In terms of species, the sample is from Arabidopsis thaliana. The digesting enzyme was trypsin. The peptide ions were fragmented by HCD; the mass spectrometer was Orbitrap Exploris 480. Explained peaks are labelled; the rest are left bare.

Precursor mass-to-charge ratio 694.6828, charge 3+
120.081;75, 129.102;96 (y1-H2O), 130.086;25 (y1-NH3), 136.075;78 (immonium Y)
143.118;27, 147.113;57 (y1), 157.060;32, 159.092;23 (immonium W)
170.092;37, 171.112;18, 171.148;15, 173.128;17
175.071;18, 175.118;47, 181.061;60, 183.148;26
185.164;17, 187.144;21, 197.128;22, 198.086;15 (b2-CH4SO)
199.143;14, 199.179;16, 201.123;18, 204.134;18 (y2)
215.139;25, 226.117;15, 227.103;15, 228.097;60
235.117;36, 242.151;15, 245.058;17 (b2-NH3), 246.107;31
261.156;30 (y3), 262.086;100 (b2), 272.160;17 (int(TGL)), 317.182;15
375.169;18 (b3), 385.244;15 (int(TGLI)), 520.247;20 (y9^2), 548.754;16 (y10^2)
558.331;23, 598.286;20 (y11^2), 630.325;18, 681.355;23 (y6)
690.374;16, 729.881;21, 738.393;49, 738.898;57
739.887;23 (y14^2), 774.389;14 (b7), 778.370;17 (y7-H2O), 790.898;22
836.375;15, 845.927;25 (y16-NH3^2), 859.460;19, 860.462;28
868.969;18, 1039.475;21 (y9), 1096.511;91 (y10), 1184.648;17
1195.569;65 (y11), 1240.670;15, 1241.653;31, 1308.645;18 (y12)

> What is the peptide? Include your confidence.
NM[+15.9949]LQTGLIVGGWDKYEGGK
How sure: 0.99